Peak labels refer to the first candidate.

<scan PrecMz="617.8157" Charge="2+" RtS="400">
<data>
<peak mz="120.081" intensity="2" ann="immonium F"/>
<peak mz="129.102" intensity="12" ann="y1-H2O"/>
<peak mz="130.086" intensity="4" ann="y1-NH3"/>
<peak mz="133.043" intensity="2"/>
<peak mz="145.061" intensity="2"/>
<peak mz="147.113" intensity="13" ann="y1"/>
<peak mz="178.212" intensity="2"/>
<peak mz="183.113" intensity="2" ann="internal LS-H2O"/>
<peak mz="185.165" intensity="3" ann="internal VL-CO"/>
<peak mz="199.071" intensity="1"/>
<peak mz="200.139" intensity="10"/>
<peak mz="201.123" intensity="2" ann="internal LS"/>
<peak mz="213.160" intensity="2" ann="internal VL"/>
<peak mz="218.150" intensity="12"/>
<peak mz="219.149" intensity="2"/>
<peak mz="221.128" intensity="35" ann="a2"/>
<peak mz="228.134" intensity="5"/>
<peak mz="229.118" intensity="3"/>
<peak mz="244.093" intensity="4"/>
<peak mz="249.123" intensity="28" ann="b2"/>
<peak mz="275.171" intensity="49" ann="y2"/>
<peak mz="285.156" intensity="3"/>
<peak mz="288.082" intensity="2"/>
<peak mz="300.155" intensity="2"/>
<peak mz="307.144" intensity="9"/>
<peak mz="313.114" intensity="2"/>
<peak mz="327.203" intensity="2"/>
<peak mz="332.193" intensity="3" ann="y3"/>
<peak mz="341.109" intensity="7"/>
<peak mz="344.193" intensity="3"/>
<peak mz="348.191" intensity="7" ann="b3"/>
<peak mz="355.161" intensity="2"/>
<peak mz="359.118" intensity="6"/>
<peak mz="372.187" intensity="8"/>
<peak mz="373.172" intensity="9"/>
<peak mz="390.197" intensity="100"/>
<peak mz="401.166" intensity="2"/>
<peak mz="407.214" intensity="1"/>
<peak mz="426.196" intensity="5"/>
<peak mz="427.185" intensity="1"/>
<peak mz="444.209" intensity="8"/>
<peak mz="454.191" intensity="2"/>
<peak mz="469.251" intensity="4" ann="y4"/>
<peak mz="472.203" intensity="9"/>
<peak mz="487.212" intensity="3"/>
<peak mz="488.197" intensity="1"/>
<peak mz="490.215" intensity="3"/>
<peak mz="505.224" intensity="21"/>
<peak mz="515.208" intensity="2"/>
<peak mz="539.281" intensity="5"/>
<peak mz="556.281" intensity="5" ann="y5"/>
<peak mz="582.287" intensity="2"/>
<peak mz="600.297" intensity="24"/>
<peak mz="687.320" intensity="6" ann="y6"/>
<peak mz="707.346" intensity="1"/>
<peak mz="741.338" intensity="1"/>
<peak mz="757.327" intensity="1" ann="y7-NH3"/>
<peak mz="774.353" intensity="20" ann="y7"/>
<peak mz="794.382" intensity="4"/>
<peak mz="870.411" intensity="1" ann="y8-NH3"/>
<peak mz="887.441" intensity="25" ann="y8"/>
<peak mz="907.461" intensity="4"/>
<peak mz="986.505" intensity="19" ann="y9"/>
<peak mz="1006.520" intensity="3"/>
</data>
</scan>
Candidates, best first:
  TFVLSMSHGQK, 99%
Mods: none; Mass error: -0.6 ppm; Bonds covered: 9 of 10; Neutral mass: 1233.617 Da

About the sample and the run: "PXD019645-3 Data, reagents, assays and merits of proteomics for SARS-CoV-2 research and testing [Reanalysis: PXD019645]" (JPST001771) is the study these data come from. The sample: material: cells. Protein cleavage by trypsin. Instrument of acquisition: Orbitrap Fusion Lumos.